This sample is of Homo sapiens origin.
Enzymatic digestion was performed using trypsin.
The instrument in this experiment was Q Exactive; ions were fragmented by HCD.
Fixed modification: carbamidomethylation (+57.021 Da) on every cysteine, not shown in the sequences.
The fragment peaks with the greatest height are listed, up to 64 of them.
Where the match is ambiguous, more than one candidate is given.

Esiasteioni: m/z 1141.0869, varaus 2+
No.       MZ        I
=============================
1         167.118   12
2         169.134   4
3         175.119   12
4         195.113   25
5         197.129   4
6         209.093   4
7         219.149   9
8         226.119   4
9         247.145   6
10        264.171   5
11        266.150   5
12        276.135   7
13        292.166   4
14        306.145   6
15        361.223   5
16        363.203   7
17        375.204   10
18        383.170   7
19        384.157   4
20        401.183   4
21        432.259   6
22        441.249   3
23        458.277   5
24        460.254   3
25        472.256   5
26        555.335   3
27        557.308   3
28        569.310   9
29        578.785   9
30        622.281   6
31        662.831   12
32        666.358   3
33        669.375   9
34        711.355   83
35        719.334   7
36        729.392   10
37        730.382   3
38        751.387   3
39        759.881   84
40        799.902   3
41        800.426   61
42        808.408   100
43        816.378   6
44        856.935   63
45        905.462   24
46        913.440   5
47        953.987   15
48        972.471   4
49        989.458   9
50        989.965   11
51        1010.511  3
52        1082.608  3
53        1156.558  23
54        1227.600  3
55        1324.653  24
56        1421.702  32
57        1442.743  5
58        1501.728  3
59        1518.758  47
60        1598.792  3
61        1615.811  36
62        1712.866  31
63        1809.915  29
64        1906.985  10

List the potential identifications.
1. VFQPPPPPPPAPSGDAPAEKER: 0.99

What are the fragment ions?
PP-CO internal = 167.118; y1 = 175.119; PP internal = 195.113; a2 = 219.149; QP internal = 226.119; b2 = 247.145; PPA internal = 266.150; FQ internal = 276.135; PPP internal = 292.166; PPPA internal = 363.203; b3 = 375.204; y3 = 432.259; PPPPA internal = 460.254; b4 = 472.256; PPPPPA internal = 557.308; b5 = 569.310; y11++ = 578.785; y13++ = 662.831; b6 = 666.358; y14++ = 711.355; y6 = 729.392; y15++ = 759.881; y16-NH3++ = 799.902; y7 = 800.426; y16++ = 808.408; y17++ = 856.935; y18++ = 905.462; y19++ = 953.987; y9 = 972.471; y11 = 1156.558; y12 = 1227.600; y13 = 1324.653; y14 = 1421.702; y15-NH3 = 1501.728; y15 = 1518.758; y16-NH3 = 1598.792; y16 = 1615.811; y17 = 1712.866; y18 = 1809.915; y19 = 1906.985